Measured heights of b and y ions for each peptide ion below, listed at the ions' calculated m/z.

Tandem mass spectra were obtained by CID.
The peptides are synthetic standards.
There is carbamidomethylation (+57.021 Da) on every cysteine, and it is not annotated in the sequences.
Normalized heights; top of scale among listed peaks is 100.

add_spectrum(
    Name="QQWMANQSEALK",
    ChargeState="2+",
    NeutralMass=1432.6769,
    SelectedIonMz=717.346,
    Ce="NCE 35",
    mz_values=[257.124,260.197,331.234,338.187,395.209,443.204,460.277,496.247,547.309,574.244,589.287,645.281,653.316,675.367,759.324,789.410,860.447,887.383,974.415,991.488,1103.458,1174.495,1177.567,1287.579,1305.626],
    intensity_values=[5.5,53.9,14.6,3.1,5.1,15.9,13.6,9.0,22.0,8.9,41.8,13.1,83.6,50.7,1.5,64.6,83.6,3.5,6.6,34.4,6.4,100.0,29.9,22.9,3.9],
    assignment=["b2","y2","y3","y6^2","y7^2","b3","y4","y9^2","y5","b4","y10^2","b5","y11^2","y6","b6","y7","y8","b7","b8","y9","b9","b10","y10","b11","y11"]
)

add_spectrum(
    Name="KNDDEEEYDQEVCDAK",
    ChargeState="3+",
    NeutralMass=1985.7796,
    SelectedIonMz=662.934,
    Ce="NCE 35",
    mz_values=[218.150,243.145,247.107,296.642,301.624,333.177,358.172,361.163,366.146,425.192,430.667,473.199,482.706,493.208,512.199,564.237,569.712,592.276,602.242,628.759,633.741,693.280,698.263,721.319,731.284,747.797,815.315,827.812,849.377,860.327,872.828,885.326,920.844,929.850,964.404,1023.390,1127.467,1138.417,1256.510,1266.476,1395.518,1494.587],
    intensity_values=[7.1,1.0,0.8,0.9,1.0,17.2,2.4,1.5,1.5,14.1,5.1,4.8,16.2,87.2,15.0,35.8,43.3,81.9,14.9,9.3,53.1,3.9,100.0,51.8,18.5,81.2,1.5,37.5,25.8,56.2,1.4,25.5,73.3,4.0,24.8,24.2,3.9,14.2,0.1,3.3,1.8,0.8],
    assignment=["y2","b2","y4^2","y5^2","b5^2","y3","b3","y6^2","b6^2","y7^2","b7^2","b4","y8^2","y4","b8^2","y9^2","b9^2","y5","b5","y10^2","b10^2","y11^2","b11^2","y6","b6","b12^2","y13^2","b13^2","y7","b7","y14^2","b14^2","b15^2","y15^2","y8","b8","y9","b9","y10","b10","b11","b12"]
)

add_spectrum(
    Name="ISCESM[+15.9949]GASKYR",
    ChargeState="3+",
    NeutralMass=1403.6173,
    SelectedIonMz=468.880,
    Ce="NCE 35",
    mz_values=[175.119,201.123,277.158,338.182,341.188,361.154,414.705,458.221,490.197,522.743,534.228,553.309,577.229,602.758,624.346,646.274,681.368,724.264,781.286,828.403,852.323,915.435,1044.478],
    intensity_values=[0.8,9.4,0.5,2.2,1.1,1.2,2.6,8.7,2.4,15.6,1.1,1.8,0.5,71.5,0.4,100.0,1.2,0.3,0.7,0.3,0.3,0.2,0.1],
    assignment=["y1","b2","y4^2","y2","y6^2","b3","y7^2","y8^2","b4","y9^2","b10^2","y4","b5","y10^2","y5","y11^2","y6","b6","b7","y7","b8","y8","y9"]
)

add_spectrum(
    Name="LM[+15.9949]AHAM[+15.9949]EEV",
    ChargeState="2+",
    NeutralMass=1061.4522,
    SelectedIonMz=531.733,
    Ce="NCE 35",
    mz_values=[235.115,247.129,261.127,332.164,344.151,376.171,401.674,408.673,469.223,473.194,475.191,523.207,540.260,594.244,687.295,731.303,802.340,816.338,945.380,949.375],
    intensity_values=[0.1,1.0,1.1,0.6,0.5,1.5,0.1,5.7,2.4,100.0,0.3,36.2,1.4,1.4,5.9,0.9,3.3,8.0,11.1,0.3],
    assignment=["b4^2","y2","b2","b3","b6^2","y3","y7^2","b7^2","b4","b8^2","y8^2","y4","b5","y5","b6","y6","y7","b7","b8","y8"]
)

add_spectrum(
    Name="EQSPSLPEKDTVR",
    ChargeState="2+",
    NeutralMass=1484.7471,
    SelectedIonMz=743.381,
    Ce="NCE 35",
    mz_values=[258.108,274.187,345.140,374.203,375.235,422.730,442.193,479.272,490.262,522.788,529.225,556.267,571.314,614.830,618.357,642.309,656.325,678.859,747.400,844.452,868.405,957.536,996.500,1044.568,1111.527,1141.621,1212.574,1228.653,1311.643,1356.712],
    intensity_values=[1.9,0.7,2.1,0.1,14.8,3.2,0.4,3.5,6.3,0.9,0.6,0.2,52.3,51.9,10.6,5.1,0.6,19.6,0.8,100.0,1.9,6.9,1.4,5.6,10.3,26.7,0.7,11.2,2.4,0.1],
    assignment=["b2","y2","b3","y6^2","y3","y7^2","b4","y8^2","y4","y9^2","b5","b10^2","y10^2","y11^2","y5","b6","b12^2","y12^2","y6","y7","b8","y8","b9","y9","b10","y10","b11","y11","b12","y12"]
)

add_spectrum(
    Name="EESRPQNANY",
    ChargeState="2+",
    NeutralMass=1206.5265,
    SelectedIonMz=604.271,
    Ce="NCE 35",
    mz_values=[182.081,259.092,296.124,300.143,346.124,364.172,367.161,421.194,431.712,456.712,475.228,481.204,502.226,513.734,539.749,599.278,609.263,706.315,727.337,841.380,862.417,912.417,949.449,1026.460,1078.491],
    intensity_values=[5.8,2.6,20.7,2.5,0.6,0.1,6.5,0.5,0.5,4.9,1.7,7.1,20.0,100.0,0.5,0.1,0.1,25.0,8.3,8.0,3.2,24.2,7.5,5.0,0.1],
    assignment=["y1","b2","y2","b5^2","b3","b6^2","y3","b7^2","y7^2","b8^2","y8^2","y4","b4","b9^2","y9^2","b5","y5","y6","b6","b7","y7","b8","y8","b9","y9"]
)

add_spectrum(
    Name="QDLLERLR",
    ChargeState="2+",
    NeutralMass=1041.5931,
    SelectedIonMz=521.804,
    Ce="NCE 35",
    mz_values=[175.119,244.093,287.177,288.203,343.719,357.177,378.206,400.261,434.748,444.304,457.775,470.261,573.347,599.304,686.431,755.405,799.515,868.489,914.542],
    intensity_values=[3.9,1.6,0.4,3.0,0.6,3.1,0.2,100.0,0.7,9.8,2.3,1.0,1.7,1.7,1.5,1.6,1.2,5.1,0.4],
    assignment=["y1","b2","y4^2","y2","y5^2","b3","b6^2","y6^2","b7^2","y3","y7^2","b4","y4","b5","y5","b6","y6","b7","y7"]
)

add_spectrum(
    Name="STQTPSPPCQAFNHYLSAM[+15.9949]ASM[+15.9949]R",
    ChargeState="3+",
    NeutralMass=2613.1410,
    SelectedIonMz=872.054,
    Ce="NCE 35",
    mz_values=[314.133,317.146,322.154,349.652,409.186,418.193,449.710,480.223,515.246,531.241,599.771,602.278,627.259,656.792,698.296,699.331,730.326,785.328,796.384,829.874,858.875,898.412,909.890,915.417,956.414,958.933,994.452,1006.942,1050.458,1061.475,1067.970,1084.473,1098.985,1103.488,1149.509,1155.510,1198.534,1213.538,1220.522,1302.578,1312.577,1416.621,1530.683,1553.680],
    intensity_values=[0.3,0.6,0.1,0.1,0.4,7.3,0.2,0.9,0.3,0.2,0.4,1.6,0.7,0.7,1.0,0.4,2.3,2.7,0.7,1.8,0.6,1.3,0.2,1.5,0.2,3.5,0.3,22.7,6.8,0.7,1.9,0.7,100.0,0.4,20.7,0.4,0.4,0.7,0.4,0.2,0.3,0.2,0.2,0.1],
    assignment=["y5^2","b3","y2","y6^2","y3","b4","y8^2","y4","b5","y9^2","y10^2","b6","y5","y11^2","y6","b7","y12^2","y7","b8","y14^2","b15^2","y8","y15^2","b16^2","b9","b17^2","b18^2","y17^2","y18^2","y9","b19^2","b10","y19^2","b20^2","y20^2","b11","y10","y21^2","b22^2","b12","y11","b13","y13","b14"]
)

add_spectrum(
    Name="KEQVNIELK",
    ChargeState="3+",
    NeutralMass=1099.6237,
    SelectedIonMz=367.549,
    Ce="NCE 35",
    mz_values=[147.113,193.605,195.123,243.140,251.665,258.145,260.197,300.161,308.687,356.703,358.221,386.203,389.239,421.224,422.250,477.766,485.272,502.324,599.315,616.366,712.399,841.441,843.493],
    intensity_values=[23.1,4.3,3.0,19.4,13.8,6.9,74.5,74.2,33.3,56.6,93.8,48.7,55.2,17.9,5.8,5.9,39.2,100.0,45.3,39.2,2.8,0.3,0.4],
    assignment=["y1","b3^2","y3^2","b4^2","y4^2","b2","y2","b5^2","y5^2","b6^2","y6^2","b3","y3","b7^2","y7^2","b8^2","b4","y4","b5","y5","b6","b7","y7"]
)

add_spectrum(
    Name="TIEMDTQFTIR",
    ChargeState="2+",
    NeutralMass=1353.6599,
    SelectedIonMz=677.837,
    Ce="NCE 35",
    mz_values=[215.139,288.203,332.692,344.182,383.216,389.251,440.730,475.222,506.250,536.319,570.771,590.249,627.313,664.378,691.297,765.425,819.355,880.452,966.424,1011.493,1067.471,1140.535,1180.555],
    intensity_values=[13.1,13.1,0.2,16.9,0.5,24.3,1.0,10.7,1.5,38.9,45.7,12.3,2.6,17.0,5.8,26.4,15.5,42.7,12.6,48.3,10.4,100.0,8.3],
    assignment=["b2","y2","y5^2","b3","y6^2","y3","y7^2","b4","y8^2","y4","y9^2","b5","y10^2","y5","b6","y6","b7","y7","b8","y8","b9","y9","b10"]
)

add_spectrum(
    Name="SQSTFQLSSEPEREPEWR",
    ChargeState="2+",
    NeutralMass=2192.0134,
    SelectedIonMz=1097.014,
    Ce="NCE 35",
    mz_values=[361.198,490.241,551.246,587.294,614.291,657.807,679.305,701.323,716.336,739.350,757.865,792.389,821.895,852.397,872.437,879.421,895.429,916.919,945.953,966.453,989.469,1001.480,1009.958,1053.498,1227.575,1314.607,1321.591,1401.639,1477.692,1514.723,1606.734,1703.787,1789.850,1832.830],
    intensity_values=[51.7,1.3,6.4,75.8,6.5,7.5,2.1,8.6,23.7,7.2,10.8,2.7,8.5,9.0,28.4,7.3,16.5,2.8,10.9,11.7,17.1,3.3,2.5,39.0,5.7,5.9,2.6,6.8,16.4,0.7,69.9,3.2,1.7,100.0],
    assignment=["y2","y3","b5","y4","y9^2","y10^2","b6","y11^2","y5","b13^2","y12^2","b7","y13^2","b15^2","y6","b8","y14^2","b16^2","y15^2","b9","y16^2","y7","b17^2","y17^2","y9","y10","b12","y11","b13","y12","b14","b15","y14","b16"]
)